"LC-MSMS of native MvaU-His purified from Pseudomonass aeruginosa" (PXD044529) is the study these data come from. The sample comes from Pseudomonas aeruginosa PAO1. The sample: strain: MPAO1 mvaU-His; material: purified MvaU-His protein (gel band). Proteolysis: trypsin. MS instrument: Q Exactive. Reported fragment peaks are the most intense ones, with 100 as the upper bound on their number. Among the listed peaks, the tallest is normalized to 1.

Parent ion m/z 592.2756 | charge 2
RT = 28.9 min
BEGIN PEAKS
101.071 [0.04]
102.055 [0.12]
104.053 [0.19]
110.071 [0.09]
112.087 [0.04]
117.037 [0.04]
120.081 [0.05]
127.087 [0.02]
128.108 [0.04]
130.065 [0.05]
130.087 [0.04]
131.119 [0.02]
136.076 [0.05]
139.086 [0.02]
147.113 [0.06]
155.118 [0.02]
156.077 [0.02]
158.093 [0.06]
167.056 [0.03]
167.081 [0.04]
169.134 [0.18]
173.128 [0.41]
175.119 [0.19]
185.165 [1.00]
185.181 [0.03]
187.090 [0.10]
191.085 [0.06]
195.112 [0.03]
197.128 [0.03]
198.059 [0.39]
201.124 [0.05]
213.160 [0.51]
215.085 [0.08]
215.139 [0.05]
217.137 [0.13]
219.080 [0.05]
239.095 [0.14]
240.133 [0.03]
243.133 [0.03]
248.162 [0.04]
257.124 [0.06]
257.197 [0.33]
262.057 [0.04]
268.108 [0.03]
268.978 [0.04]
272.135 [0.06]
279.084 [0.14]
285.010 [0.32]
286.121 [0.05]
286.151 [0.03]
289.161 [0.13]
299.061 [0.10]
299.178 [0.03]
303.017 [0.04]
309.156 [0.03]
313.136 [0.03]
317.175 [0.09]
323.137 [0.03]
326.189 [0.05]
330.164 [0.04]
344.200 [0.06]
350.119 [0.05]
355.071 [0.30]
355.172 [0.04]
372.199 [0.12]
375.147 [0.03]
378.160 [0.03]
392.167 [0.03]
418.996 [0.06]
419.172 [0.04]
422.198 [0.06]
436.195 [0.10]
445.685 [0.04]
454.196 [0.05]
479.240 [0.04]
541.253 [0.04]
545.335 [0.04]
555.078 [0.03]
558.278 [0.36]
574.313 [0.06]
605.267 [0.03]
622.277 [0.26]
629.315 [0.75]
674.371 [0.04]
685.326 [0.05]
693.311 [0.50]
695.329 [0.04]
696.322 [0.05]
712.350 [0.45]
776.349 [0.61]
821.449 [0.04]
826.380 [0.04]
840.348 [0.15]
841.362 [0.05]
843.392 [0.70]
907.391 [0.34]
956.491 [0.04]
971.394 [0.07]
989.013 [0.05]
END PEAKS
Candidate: VLMM[Oxidation]AWM[Oxidation]NR [99%]
Formula: C50H82N14O13S3
Theoretical neutral mass: 1182.5348 Da
Precursor error: +1.6 ppm
Share of listed intensity explained: 47%
Bonds covered: 7 of 8
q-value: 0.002
Species: Pseudomonas aeruginosa
Observed mass: 1182.537 Da
Matched peaks:
- a2, 185.165
- y5-64, 629.315
- y6-64, 776.349
- b2, 213.160
- y5, 693.311
- y4-64, 558.278
- y7-64, 907.391
- y4, 622.277
- imm. M, 104.053
- y1, 175.119
- y6, 840.348
- y2, 289.161
- y3-64, 372.199
- y3, 436.195
- y7, 971.394
- y2-17, 272.135
- b3, 344.200
- y1-17, 158.093
- b3-18, 326.189
- MM[Oxidation]A internal, 350.119
- imm. R-17, 112.087
- y3-17, 419.172
- LMM[Oxidation] internal, 392.167